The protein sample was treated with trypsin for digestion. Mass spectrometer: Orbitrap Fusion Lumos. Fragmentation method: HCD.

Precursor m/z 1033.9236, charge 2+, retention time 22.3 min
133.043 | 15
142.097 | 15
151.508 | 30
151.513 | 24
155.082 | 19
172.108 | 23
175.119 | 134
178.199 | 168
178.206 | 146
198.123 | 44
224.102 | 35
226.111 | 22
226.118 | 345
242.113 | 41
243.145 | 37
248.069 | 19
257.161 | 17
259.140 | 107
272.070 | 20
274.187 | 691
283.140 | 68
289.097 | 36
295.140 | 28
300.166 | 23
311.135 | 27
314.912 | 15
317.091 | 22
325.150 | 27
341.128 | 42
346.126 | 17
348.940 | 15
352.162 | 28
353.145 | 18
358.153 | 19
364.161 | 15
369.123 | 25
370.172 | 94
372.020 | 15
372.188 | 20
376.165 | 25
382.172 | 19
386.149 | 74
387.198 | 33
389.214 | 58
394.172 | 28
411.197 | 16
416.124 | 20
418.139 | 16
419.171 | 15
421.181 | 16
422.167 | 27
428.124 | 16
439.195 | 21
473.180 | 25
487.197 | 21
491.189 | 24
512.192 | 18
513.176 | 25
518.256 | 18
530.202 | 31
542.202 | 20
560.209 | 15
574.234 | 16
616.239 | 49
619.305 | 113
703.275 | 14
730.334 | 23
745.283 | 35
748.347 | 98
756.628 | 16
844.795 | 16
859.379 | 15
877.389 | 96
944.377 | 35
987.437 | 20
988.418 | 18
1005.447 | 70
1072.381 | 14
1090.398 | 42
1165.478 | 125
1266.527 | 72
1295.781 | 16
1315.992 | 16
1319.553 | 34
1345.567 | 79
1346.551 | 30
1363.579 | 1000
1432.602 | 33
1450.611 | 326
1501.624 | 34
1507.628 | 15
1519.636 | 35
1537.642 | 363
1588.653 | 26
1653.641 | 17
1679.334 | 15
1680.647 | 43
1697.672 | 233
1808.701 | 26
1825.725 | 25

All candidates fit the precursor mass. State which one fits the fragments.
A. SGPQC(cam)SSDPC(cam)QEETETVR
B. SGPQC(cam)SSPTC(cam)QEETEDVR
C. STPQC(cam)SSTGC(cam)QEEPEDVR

SGPQC(cam)SSPTC(cam)QEETEDVR, choice B. Matched b and y ions by option: 10 for A, 18 for B and 7 for C.

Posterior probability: 99%
Fragment matches:
immonium C(cam)	133.043
internal GP	155.082
y1	175.119
internal PQ-CO	198.123
b3-H2O	224.102
internal PQ	226.118
b3	242.113
internal C(cam)S	248.069
y2-NH3	257.161
y2	274.187
internal GPQ	283.140
internal QC(cam)	289.097
internal TED	346.126
b4-H2O	352.162
b4-NH3	353.145
b4	370.172
y3-NH3	372.188
internal PQC(cam)	386.149
y3	389.214
internal C(cam)QE	418.139
internal PQC(cam)S	473.180
internal PTC(cam)Q	487.197
b5-H2O	512.192
b5-NH3	513.176
y4	518.256
b5	530.202
internal PQC(cam)SS	560.209
y9-H2O++	574.234
internal PTC(cam)QE	616.239
y5	619.305
y6-H2O	730.334
internal PTC(cam)QEE	745.283
y6	748.347
y7-H2O	859.379
y7	877.389
y8-H2O	987.437
y8-NH3	988.418
y8	1005.447
y9	1165.478
y10	1266.527
y11-H2O	1345.567
y11-NH3	1346.551
y11	1363.579
y12-H2O	1432.602
y12	1450.611
y13-H2O	1519.636
y13	1537.642
y14-NH3	1680.647
y14	1697.672
y15-NH3	1808.701
y15	1825.725